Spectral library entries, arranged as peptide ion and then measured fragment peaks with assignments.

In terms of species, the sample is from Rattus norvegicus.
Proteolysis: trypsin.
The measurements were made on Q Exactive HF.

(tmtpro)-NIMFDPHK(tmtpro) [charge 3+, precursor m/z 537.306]
(110.071 : 189) (imm. H)
(120.081 : 129) (imm. F)
(156.077 : 24)
(162.103 : 23)
(166.061 : 100)
(207.124 : 91) (int. PH-CO)
(230.170 : 50)
(233.180 : 19)
(235.119 : 200) (int. PH)
(253.130 : 34)
(263.103 : 18) (int. FD)
(271.690 : 12)
(290.182 : 21)
(294.191 : 33)
(297.200 : 11)
(305.214 : 85) (whole tag)
(323.225 : 10)
(342.718 : 17)
(388.288 : 71)
(391.263 : 17) (a1)
(394.142 : 10) (int. MFD)
(419.257 : 238) (b1)
(427.241 : 48)
(433.260 : 15)
(434.260 : 16)
(450.317 : 28)
(451.320 : 573) (y1)
(504.347 : 94) (a2)
(507.269 : 10)
(524.296 : 31)
(525.295 : 58)
(528.307 : 20)
(529.311 : 21)
(530.311 : 60)
(531.340 : 11)
(532.341 : 347) (b2)
(570.368 : 50) (y2-H2O)
(587.377 : 11)
(588.379 : 999) (y2)
(598.363 : 87)
(635.386 : 30) (a3)
(663.382 : 235) (b3)
(667.422 : 35) (y3-H2O)
(684.428 : 11)
(685.432 : 527) (y3)
(782.455 : 36) (y4-H2O)
(800.459 : 15) (y4)
(810.450 : 73) (b4)
(827.475 : 14)
(853.489 : 13)
(908.451 : 20) (b5-NH3)
(924.478 : 18)
(925.477 : 488) (b5)
(947.521 : 10) (y5)
(1078.568 : 11) (y6)
(1299.662 : 13)
(1448.764 : 25)
(1453.779 : 29)
Probability: 0.99

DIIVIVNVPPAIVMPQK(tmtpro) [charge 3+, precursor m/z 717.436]
(110.071 : 26)
(115.087 : 22)
(120.081 : 121)
(136.076 : 29)
(159.092 : 22)
(169.097 : 30) (int. PA)
(185.165 : 40) (int. IV-CO)
(201.123 : 138) (a2)
(213.160 : 53) (int. IV)
(214.119 : 40) (int. VN)
(226.119 : 29) (int. PQ)
(229.118 : 199) (b2)
(230.170 : 35)
(266.150 : 89) (int. PPA)
(282.182 : 39) (int. PAI)
(305.215 : 43) (whole tag)
(327.203 : 47) (int. IVN)
(328.187 : 23)
(342.202 : 303) (b3)
(348.257 : 26)
(351.240 : 71)
(379.236 : 187) (int. PPAI)
(388.288 : 34)
(426.271 : 35) (int. VIVN)
(441.271 : 231) (b4)
(450.307 : 42)
(451.320 : 281) (y1)
(478.303 : 169) (int. PPAIV)
(525.339 : 24)
(531.381 : 21)
(554.355 : 78) (b5)
(562.352 : 48) (y2-NH3)
(579.379 : 125) (y2)
(581.348 : 20)
(609.343 : 88) (int. PPAIVM)
(618.415 : 34)
(638.425 : 23)
(653.424 : 34) (b6)
(654.382 : 26)
(659.405 : 49) (y3-NH3)
(676.432 : 999) (y3)
(690.374 : 57)
(691.415 : 44)
(731.438 : 52)
(753.450 : 20)
(767.467 : 45) (b7)
(803.458 : 58)
(804.499 : 20)
(807.472 : 181) (y4)
(844.520 : 28)
(866.534 : 121) (b8)
(903.567 : 27)
(906.541 : 62) (y5)
(915.559 : 36)
(1125.635 : 21)
(1128.647 : 29)
(1187.715 : 29) (y8)
(1229.740 : 56)
(1235.602 : 27)
(1284.767 : 280) (y9)
(1342.824 : 24)
(1399.848 : 25)
(1456.866 : 90) (b14-H2O)
(1569.956 : 21)
Probability: 0.99

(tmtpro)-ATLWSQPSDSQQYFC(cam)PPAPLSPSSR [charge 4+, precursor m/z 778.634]
(110.071 : 71)
(120.081 : 187) (imm. F)
(136.076 : 133) (imm. Y)
(141.102 : 29) (int. PA-CO)
(159.092 : 270) (imm. W)
(165.102 : 24)
(169.097 : 28) (int. PA)
(175.119 : 33) (y1)
(183.149 : 26)
(187.087 : 51)
(195.113 : 29) (int. PP)
(216.098 : 55) (int. SQ)
(230.170 : 22)
(266.150 : 60) (int. PPA)
(300.118 : 45) (int. PSD)
(305.215 : 23) (whole tag)
(323.225 : 41)
(376.252 : 53) (b1)
(387.151 : 30) (int. PSDS)
(446.236 : 73) (y4)
(451.320 : 49)
(477.300 : 127) (b2)
(497.200 : 27)
(515.210 : 59) (int. PSDSQ)
(532.237 : 34)
(533.268 : 80) (y5)
(562.389 : 41) (a3)
(572.373 : 53) (b3-H2O)
(590.384 : 433) (b3)
(604.363 : 27)
(625.259 : 23)
(626.241 : 24)
(643.269 : 109) (int. PSDSQQ)
(646.353 : 33) (y6)
(716.427 : 71)
(734.438 : 26)
(735.402 : 27)
(741.422 : 30)
(743.406 : 455) (y7)
(748.470 : 45) (a4)
(776.464 : 243) (b4)
(806.333 : 61)
(814.442 : 83) (y8)
(845.487 : 75) (b5-H2O)
(855.465 : 63)
(863.496 : 124) (b5)
(880.525 : 36)
(911.495 : 327) (y9)
(953.400 : 37)
(963.560 : 35) (a6)
(973.544 : 126) (b6-H2O)
(990.541 : 23) (y10-H2O)
(991.555 : 261) (b6)
(1008.548 : 999) (y10)
(1083.577 : 150)
(1113.433 : 24)
(1168.579 : 135) (y11)
(1182.645 : 75)
(1201.692 : 35)
(1315.647 : 67) (y12)
(1478.711 : 39) (y13)
(1633.813 : 44) (b12)
(1796.879 : 29) (b13)
(3129.672 : 41)
Probability: 0.99

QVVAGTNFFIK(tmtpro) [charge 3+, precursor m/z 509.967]
(110.071 : 16)
(120.081 : 999) (imm. F)
(121.078 : 12)
(136.076 : 124)
(171.113 : 21) (int. VA)
(181.097 : 17)
(182.129 : 18)
(183.113 : 25)
(199.108 : 19)
(200.139 : 36) (a2)
(210.124 : 17) (b2-H2O)
(212.103 : 12)
(216.080 : 23)
(218.076 : 11)
(228.134 : 32) (b2)
(230.170 : 32)
(233.165 : 19)
(233.180 : 12)
(255.110 : 12)
(266.078 : 17)
(267.149 : 14)
(276.134 : 16)
(292.078 : 11)
(294.074 : 16)
(305.214 : 43) (whole tag)
(309.192 : 17) (b3-H2O)
(310.176 : 30) (b3-NH3)
(326.146 : 12)
(327.203 : 29) (b3)
(328.165 : 14)
(344.155 : 10) (int. AGTN)
(363.203 : 18)
(380.230 : 14) (b4-H2O)
(381.213 : 17) (b4-NH3)
(388.288 : 21)
(398.240 : 15) (b4)
(420.189 : 14) (int. GTNF)
(420.241 : 20)
(438.234 : 14) (b5-NH3)
(451.320 : 639) (y1)
(455.262 : 12) (b5)
(474.164 : 10)
(475.238 : 18)
(491.225 : 28)
(492.176 : 16)
(520.288 : 13)
(538.300 : 31) (b6-H2O)
(551.282 : 20)
(553.280 : 20)
(564.404 : 322) (y2)
(591.297 : 16)
(614.383 : 38)
(615.386 : 63)
(636.318 : 12)
(652.341 : 29) (b7-H2O)
(653.345 : 54)
(670.352 : 10) (b7)
(671.354 : 32)
(711.472 : 30) (y3)
(712.476 : 62)
(762.455 : 32)
(800.408 : 16)
(801.400 : 37)
(818.424 : 21)
Probability: 0.99

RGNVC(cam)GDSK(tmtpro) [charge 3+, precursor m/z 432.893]
(116.016 : 296)
(151.042 : 79)
(163.004 : 72)
(189.258 : 70)
(200.127 : 130)
(201.513 : 73)
(208.953 : 569)
(210.950 : 874)
(212.946 : 85)
(225.059 : 68)
(240.121 : 86)
(245.814 : 75)
(248.635 : 213)
(295.186 : 76)
(300.179 : 74) (a3)
(305.214 : 100) (whole tag)
(320.919 : 90)
(328.173 : 780) (b3)
(333.086 : 126) (int. C(cam)GD)
(338.878 : 152)
(345.013 : 124)
(356.887 : 143)
(359.812 : 116)
(361.790 : 119)
(362.026 : 123)
(363.023 : 375)
(374.899 : 133)
(380.810 : 152)
(399.246 : 882) (a4)
(418.771 : 689)
(420.750 : 252)
(420.785 : 999)
(421.757 : 380)
(427.241 : 594) (b4)
(434.767 : 209)
(438.798 : 290)
(444.268 : 307)
(450.747 : 282)
(451.320 : 636) (y1)
(496.264 : 147)
(538.352 : 428) (y2)
(587.271 : 235) (b5)
(644.293 : 208) (b6)
(653.379 : 216) (y3)
(692.392 : 143) (y4-H2O)
(710.402 : 169) (y4)
(711.494 : 78)
(759.321 : 283) (b7)
(802.126 : 89)
(813.473 : 74)
(1009.693 : 82)
(1162.566 : 90)
Probability: 0.99